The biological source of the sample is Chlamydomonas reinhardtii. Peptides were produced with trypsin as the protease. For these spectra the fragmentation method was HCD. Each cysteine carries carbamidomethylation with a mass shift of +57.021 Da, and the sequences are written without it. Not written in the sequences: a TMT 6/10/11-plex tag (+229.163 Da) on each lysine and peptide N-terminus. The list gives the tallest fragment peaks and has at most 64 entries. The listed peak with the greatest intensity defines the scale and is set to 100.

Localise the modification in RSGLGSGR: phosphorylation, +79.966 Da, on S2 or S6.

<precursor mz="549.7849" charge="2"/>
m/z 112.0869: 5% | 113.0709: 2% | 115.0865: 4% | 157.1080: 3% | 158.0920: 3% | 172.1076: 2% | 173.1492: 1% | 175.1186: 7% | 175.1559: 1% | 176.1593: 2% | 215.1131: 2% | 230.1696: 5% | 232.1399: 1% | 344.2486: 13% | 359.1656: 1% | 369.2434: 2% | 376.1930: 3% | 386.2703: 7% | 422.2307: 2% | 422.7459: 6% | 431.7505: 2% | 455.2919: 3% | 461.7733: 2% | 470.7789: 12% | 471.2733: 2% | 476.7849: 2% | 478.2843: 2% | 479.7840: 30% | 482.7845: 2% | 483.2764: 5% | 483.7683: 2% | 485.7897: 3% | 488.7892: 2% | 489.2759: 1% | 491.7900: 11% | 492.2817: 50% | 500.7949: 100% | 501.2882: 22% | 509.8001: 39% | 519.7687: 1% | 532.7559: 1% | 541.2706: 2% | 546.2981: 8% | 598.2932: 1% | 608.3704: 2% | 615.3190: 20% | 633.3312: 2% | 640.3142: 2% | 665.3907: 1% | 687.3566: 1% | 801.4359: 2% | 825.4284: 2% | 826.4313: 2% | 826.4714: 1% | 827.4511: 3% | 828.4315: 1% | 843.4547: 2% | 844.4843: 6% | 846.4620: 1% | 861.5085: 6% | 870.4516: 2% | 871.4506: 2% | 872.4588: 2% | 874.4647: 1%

It is on S2, making the peptide RS(ph)GLGSGR. Judged by y4 at 376.1930, y5 at 489.2759 and y6 at 546.2981, the fit is to S2 and not to S6.

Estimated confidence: firm, 99%
Explained peaks:
immonium R-NH3 112.0869
y1-H2O 157.1080
y1-NH3 158.0920
y1 175.1186
y2-NH3 215.1131
tag ion 230.1696
y2 232.1399
y4-NH3 359.1656
y4 376.1930
b1 386.2703
b2-H3PO4 455.2919
y5 489.2759
prec-H3PO4^2 500.7949
prec-NH3^2 541.2706
y6 546.2981
y7-H3PO4 615.3190
b7-H3PO4 826.4714